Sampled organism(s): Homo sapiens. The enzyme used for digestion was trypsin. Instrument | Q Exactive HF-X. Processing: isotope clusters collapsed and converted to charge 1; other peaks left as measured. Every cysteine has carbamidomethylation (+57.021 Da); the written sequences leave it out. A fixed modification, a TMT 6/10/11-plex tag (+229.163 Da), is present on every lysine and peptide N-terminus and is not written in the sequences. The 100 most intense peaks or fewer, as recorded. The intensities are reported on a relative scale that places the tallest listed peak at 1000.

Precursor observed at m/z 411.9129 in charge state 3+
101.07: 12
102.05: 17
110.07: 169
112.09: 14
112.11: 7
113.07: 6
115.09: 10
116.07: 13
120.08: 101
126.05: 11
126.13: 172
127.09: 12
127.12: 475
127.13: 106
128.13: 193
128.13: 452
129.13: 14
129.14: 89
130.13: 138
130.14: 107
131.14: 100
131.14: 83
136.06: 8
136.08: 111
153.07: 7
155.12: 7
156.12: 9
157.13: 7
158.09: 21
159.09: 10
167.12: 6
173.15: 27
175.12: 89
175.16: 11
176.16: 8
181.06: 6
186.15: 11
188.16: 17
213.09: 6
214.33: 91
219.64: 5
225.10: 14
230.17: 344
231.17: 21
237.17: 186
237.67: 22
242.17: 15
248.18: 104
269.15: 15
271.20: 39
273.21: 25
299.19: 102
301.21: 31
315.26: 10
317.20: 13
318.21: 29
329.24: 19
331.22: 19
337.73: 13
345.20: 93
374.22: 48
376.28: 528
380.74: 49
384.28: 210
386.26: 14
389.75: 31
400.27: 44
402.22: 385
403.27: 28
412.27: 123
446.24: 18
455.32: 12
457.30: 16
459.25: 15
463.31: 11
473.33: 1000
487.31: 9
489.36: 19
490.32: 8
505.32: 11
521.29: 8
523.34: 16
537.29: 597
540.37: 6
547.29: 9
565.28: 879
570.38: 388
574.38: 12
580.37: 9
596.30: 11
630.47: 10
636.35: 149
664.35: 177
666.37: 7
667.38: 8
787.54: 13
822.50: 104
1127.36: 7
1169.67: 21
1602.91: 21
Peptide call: DGYVPPK
Conf.: high
Modifications: only the fixed ones
Molecular formula: C52[13C]8H94N10[15N]2O15
Calculated monoisotopic mass: 1232.7171 Da
Measured neutral mass: 1232.717 Da
Annotated peaks: [(126.13, "tag reporter"), (127.12, "tag reporter"), (127.13, "tag reporter"), (128.13, "tag reporter"), (128.13, "tag reporter"), (129.13, "tag reporter"), (129.14, "tag reporter"), (130.13, "tag reporter"), (130.14, "tag reporter"), (131.14, "tag reporter"), (131.14, "tag reporter"), (136.08, "imm Y"), (230.17, "cleaved tag"), (231.17, "cleaved tag M+1"), (237.17, "y2 2+"), (237.67, "y2 2+ M+1"), (317.20, "a1"), (345.20, "b1"), (374.22, "a2"), (376.28, "y1"), (402.22, "b2"), (455.32, "y2-H2O"), (473.33, "y2"), (537.29, "a3"), (565.28, "b3"), (570.38, "y3"), (636.35, "a4"), (664.35, "b4")]